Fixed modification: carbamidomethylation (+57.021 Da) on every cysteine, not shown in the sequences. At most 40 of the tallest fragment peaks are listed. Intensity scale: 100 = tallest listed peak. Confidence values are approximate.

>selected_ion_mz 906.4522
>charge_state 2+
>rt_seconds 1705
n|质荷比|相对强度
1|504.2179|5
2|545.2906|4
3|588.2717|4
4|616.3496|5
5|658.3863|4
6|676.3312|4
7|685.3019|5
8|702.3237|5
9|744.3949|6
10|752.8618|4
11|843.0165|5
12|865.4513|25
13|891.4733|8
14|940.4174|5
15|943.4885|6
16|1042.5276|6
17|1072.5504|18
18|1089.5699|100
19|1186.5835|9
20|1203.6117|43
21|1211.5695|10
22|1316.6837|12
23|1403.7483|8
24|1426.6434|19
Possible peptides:
- GTSYSLNPTFQNNLQK - 90%
Formula: C79H122N22O27
Calculated mass: 1810.8850 Da
Error: +2.7 ppm
Matched intensity: 70%
Peaks accounted for:
m/z 616.35: y5+
m/z 744.39: y6+
m/z 891.47: y7+
m/z 1089.57: y9+
m/z 545.29: y9++
m/z 1203.61: y10+
m/z 1316.68: y11+
m/z 1403.75: y12+
m/z 1072.55: y9-NH3+
m/z 1186.58: y10-NH3+
m/z 504.22: int. FQNN
m/z 702.32: int. PTFQNN

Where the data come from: Source species: Arabidopsis thaliana. Sample details: material: rosette leaf, StrepTactin affinity eluate. Protein digestion was performed with trypsin. The mass spectrometer used for acquisition was Q Exactive.